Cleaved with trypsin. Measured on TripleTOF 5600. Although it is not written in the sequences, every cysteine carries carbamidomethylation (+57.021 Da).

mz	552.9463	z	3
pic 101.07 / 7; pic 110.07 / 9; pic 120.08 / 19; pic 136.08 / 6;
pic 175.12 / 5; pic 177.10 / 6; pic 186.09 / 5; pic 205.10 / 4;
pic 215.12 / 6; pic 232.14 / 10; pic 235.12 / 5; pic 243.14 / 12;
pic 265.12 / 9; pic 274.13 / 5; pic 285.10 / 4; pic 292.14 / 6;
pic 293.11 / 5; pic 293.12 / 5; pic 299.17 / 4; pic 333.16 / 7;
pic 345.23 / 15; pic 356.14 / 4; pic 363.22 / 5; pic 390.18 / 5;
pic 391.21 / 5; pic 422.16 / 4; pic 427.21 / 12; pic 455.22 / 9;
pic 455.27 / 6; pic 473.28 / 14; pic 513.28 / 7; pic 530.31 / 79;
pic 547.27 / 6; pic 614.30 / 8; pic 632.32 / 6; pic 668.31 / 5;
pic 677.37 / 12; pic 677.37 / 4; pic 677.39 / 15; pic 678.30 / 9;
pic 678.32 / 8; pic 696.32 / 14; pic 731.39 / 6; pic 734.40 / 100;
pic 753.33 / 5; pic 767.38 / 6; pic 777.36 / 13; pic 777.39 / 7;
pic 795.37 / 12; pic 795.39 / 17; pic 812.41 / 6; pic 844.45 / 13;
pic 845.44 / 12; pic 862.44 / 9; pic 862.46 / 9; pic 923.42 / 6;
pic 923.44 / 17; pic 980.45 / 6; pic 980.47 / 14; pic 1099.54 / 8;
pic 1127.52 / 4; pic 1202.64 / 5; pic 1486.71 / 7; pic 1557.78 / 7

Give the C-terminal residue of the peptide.
Arginine, R.

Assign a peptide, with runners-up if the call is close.
VAM(ox)HPGSVQGFGQLGR
Estimated probability: 99%

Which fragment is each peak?
y1	175.12
y2	232.14
y3	345.23
y4	473.28
y5	530.31
y6	677.37
y7	734.40
y8	862.46
y12	1202.64
y14	1486.71
y15	1557.78
b4	455.22
b7	696.32
b8	795.39
b9	923.44
b10	980.45
b11	1127.52
y2-NH3	215.12
y5-NH3	513.28
y8-NH3	845.44
b4-CH4SO	391.21
b7-H2O	678.30
b8-CH4SO	731.39
b8-H2O	777.36
a11	1099.54
p-NH3 3+	547.27
int GF-CO	177.10
int GF	205.10
int M(ox)H	285.10
int HPG	292.14
int GQL	299.17
int QGF	333.16
imm. Q	101.07
imm. H	110.07
imm. F	120.08

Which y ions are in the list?
y1, y2, y3, y4, y5, y6, y7, y8, y12, y14 and y15.